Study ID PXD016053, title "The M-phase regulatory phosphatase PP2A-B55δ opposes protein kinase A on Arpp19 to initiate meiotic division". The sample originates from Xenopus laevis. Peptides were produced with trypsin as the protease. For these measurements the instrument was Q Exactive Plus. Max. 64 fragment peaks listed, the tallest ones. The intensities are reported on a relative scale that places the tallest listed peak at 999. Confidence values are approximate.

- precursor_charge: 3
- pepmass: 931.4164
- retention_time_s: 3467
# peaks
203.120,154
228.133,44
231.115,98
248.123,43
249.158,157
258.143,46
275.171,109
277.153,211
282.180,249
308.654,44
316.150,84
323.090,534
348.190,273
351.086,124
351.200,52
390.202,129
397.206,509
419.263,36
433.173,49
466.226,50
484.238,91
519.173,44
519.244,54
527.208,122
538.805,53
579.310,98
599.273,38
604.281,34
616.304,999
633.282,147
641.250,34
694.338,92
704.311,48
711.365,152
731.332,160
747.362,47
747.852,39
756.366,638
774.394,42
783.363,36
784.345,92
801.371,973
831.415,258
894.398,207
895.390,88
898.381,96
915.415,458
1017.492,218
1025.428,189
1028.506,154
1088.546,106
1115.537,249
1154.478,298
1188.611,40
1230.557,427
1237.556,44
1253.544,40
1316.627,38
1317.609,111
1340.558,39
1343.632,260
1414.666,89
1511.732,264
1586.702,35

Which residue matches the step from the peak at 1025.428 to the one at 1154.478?
The interval measures 129.050 and matches glutamate (E), residue mass 129.043.

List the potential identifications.
LYAVGGYDGQSNLNSVEMYDPETNR (confidence 99%)

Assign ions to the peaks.
m/z 228.13: internal AVG
m/z 249.16: a2
m/z 277.15: b2
m/z 308.65: y5++
m/z 316.15: internal SVE
m/z 348.19: b3
m/z 390.20: y3
m/z 519.24: y4
m/z 599.27: y5-NH3
m/z 616.30: y5
m/z 731.33: y6
m/z 784.35: y13++
m/z 894.40: y7
m/z 1025.43: y8
m/z 1154.48: y9
m/z 1253.54: y10
m/z 1340.56: y11

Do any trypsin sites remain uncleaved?
Zero.

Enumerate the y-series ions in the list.
y3, y4, y5, y6, y7, y8, y9, y10, y11 and y13.